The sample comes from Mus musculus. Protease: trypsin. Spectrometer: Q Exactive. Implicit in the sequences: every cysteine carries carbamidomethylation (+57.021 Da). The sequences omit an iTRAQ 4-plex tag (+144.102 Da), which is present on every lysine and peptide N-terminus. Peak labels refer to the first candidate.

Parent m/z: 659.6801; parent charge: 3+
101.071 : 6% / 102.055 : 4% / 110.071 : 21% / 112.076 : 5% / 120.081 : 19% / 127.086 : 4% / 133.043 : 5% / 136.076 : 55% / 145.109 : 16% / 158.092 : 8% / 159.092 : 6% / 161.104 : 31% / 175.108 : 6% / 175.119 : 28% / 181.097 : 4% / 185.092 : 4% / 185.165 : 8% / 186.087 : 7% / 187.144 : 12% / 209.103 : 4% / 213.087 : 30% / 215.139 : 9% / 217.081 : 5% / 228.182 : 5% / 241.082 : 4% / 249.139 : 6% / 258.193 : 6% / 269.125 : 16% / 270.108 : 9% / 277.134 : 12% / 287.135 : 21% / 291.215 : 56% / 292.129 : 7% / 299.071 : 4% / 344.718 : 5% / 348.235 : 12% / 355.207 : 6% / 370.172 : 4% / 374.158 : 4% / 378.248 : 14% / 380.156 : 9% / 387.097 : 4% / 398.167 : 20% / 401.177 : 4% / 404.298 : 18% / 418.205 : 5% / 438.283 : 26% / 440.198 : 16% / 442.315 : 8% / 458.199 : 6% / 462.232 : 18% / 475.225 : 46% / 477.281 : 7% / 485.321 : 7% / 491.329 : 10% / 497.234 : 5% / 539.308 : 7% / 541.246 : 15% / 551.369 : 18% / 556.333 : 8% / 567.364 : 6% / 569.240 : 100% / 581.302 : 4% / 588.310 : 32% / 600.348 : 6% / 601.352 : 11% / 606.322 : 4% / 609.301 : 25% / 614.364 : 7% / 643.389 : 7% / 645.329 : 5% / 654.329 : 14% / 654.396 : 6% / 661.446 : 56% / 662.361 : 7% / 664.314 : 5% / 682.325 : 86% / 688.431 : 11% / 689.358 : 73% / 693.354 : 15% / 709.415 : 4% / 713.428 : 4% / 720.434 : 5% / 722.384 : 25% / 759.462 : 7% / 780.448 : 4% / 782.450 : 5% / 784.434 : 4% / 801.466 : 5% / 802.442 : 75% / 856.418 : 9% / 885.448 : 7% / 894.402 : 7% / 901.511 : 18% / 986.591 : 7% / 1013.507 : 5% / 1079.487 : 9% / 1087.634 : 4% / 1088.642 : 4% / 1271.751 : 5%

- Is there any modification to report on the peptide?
  Nope.

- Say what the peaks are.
  y1 +K (291.215), y2 +L (404.298), y3 +Y (567.364), y4 +S (654.396), y5 +F (801.466), b1 +I (258.193), b3 +VQ (485.321), b4 +D (600.348), b5 +L (713.428), y5-NH3 (784.434), b6-H2O (782.450), imm Q (101.071), imm E (102.055), imm F (120.081), imm C(cam) (133.043), imm Y (136.076), tag ion (145.109)

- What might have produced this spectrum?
  - IVQDLSESCFSYLK (prob. 0.99)

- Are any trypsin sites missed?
  None present.

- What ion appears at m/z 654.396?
  That's y4 at m/z 654.396, in other words the last 4 residues (SYLK), charge 1+.

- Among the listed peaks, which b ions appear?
  b1, b3, b4 and b5.